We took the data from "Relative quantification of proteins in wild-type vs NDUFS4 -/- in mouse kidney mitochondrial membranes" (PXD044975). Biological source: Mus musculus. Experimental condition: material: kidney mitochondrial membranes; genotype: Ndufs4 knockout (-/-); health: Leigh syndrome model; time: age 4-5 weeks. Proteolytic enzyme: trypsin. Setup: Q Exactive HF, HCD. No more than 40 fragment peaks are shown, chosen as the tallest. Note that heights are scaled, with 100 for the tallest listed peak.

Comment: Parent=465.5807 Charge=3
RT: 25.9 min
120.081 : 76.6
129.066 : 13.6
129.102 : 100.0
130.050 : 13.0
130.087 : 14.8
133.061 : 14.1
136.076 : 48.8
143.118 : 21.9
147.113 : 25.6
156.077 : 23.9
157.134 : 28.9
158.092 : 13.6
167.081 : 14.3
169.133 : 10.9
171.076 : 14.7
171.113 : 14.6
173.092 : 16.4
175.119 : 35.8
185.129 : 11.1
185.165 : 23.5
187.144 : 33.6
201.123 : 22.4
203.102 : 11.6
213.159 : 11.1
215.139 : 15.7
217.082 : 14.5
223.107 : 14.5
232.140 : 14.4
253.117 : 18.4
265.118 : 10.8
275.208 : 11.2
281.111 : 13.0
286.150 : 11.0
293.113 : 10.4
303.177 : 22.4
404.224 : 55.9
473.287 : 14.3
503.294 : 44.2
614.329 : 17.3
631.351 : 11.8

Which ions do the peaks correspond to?
136.08 → Y immonium
158.09 → y1-17
175.12 → y1
232.14 → y2
253.12 → b4-17^2
286.15 → y3-17
303.18 → y3
404.22 → y4
503.29 → y5
614.33 → y6-17
631.35 → y6

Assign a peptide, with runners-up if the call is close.
1. TKYEELQVTAGR [98%]

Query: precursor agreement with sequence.
The m/z should be 465.5807 in theory, so the error is +0.1 ppm.